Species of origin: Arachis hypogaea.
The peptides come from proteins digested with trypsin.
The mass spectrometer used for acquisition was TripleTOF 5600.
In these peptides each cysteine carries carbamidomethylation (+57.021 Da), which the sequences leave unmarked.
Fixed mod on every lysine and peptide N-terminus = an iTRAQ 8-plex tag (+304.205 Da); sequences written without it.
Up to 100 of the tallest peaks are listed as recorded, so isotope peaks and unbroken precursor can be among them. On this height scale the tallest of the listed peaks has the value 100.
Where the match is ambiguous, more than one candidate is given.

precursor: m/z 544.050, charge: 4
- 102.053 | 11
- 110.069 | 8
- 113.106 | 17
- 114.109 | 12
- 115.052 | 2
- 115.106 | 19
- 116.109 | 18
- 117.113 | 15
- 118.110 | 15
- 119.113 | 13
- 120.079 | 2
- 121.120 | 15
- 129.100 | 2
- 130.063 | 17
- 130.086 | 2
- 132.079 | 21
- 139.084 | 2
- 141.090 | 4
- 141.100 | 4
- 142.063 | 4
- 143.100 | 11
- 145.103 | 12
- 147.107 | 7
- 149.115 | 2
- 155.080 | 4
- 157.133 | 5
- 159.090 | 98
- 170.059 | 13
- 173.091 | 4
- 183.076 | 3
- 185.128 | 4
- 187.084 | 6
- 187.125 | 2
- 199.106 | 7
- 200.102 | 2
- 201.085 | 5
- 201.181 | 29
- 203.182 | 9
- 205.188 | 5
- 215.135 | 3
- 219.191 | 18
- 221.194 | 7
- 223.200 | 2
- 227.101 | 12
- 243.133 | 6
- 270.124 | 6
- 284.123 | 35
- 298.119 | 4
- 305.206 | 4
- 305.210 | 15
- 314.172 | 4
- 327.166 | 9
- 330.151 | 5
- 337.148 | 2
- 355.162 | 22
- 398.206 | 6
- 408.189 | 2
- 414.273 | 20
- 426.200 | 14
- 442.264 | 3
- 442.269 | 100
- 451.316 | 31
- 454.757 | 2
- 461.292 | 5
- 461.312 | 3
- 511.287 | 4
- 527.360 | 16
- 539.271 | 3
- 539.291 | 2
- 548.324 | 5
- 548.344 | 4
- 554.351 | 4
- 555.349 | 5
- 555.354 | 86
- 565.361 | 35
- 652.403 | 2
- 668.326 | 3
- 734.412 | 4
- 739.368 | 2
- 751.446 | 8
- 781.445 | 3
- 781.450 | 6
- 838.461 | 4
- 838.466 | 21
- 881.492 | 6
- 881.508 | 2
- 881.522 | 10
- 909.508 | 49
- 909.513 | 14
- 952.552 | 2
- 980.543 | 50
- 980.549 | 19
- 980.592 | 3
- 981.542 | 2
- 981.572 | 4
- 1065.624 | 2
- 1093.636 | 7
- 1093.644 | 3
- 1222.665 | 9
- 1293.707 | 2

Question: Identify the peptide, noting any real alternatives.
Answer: HIPEGAALEAEWNK
Confidence: 99%
Next best: nothing close

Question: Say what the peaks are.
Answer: 442.269 (b1), 159.090 (imm W), 555.354 (b2), 909.508 (b6), 565.361 (y2), 284.123 (int(PEG)), 451.316 (y1), 355.162 (int(PEGA)), 838.466 (b5), 414.273 (a1), 115.106 (reporter ion), 980.549 (b7), 116.109 (reporter ion), 113.106 (reporter ion), 527.360 (a2), 305.210 (cleaved tag), 117.113 (reporter ion), 118.110 (reporter ion), 121.120 (reporter ion), 426.200 (int(PEGAA)), 119.113 (reporter ion), 114.109 (reporter ion), 227.101 (int(PE)), 102.053 (imm E), 1222.665 (b9), 751.446 (y3), 110.069 (imm H), 1093.636 (b8), 199.106 (int(PE-CO)), 781.450 (b4), 243.133 (int(LE)), 201.085 (int(EA)), 157.133 (int(AL-CO)), 314.172 (int(ALE)), 185.128 (int(AL)), 173.091 (int(EA-CO)), 734.412 (y3-NH3), 548.344 (y2-NH3), 183.076 (int(EA-H2O)), 652.403 (b3), 200.102 (int(GAA)), 881.508 (a6), 952.552 (a7), 1293.707 (b10)